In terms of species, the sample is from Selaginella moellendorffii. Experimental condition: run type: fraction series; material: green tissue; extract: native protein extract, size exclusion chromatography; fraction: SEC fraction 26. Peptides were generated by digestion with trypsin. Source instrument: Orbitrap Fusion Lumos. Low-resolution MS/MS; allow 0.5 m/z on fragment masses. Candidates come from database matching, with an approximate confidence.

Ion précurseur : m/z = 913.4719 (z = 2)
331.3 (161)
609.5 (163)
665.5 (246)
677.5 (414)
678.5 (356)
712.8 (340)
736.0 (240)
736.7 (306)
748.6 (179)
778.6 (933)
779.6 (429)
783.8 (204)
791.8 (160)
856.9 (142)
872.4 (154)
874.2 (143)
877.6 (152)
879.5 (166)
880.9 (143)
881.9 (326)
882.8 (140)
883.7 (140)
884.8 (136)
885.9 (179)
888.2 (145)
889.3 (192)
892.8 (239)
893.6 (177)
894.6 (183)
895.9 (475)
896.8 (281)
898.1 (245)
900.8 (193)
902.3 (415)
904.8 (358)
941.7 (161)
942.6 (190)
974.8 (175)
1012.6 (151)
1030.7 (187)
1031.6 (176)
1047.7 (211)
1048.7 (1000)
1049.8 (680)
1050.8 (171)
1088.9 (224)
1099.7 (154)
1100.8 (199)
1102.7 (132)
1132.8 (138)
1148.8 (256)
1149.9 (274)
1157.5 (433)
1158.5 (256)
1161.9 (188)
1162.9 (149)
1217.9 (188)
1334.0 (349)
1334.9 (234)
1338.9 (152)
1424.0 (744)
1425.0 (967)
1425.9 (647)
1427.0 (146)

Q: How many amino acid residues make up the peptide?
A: The peptide is 16 residues long.

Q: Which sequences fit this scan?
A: LLEHGDIPVQDFSIDK
Confidence in the match: 99%

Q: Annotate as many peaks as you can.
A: 609.5 -> y_5, 1048.7 -> y_9, 1161.9 -> y_10 +I, 1334.0 -> y_12 +GD, 736.0 -> y_13++ +H, 665.5 -> b_6, 778.6 -> b_7 +I, 974.8 -> b_9 +PV, 1102.7 -> b_10 +Q, 1217.9 -> b_11 +D, 1030.7 -> y_9-H2O, 904.8 -> p-H2O++, 779.6 -> b_7 iso1, 1049.8 -> y_9 iso1, 1162.9 -> y_10 iso1, 1334.9 -> y_12 iso1

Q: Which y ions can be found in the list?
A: y5, y9, y10, y12 and y13.

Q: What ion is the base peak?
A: The peak at m/z 1048.7 is y_9: the last 9 residues (PVQDFSIDK), charge 1+.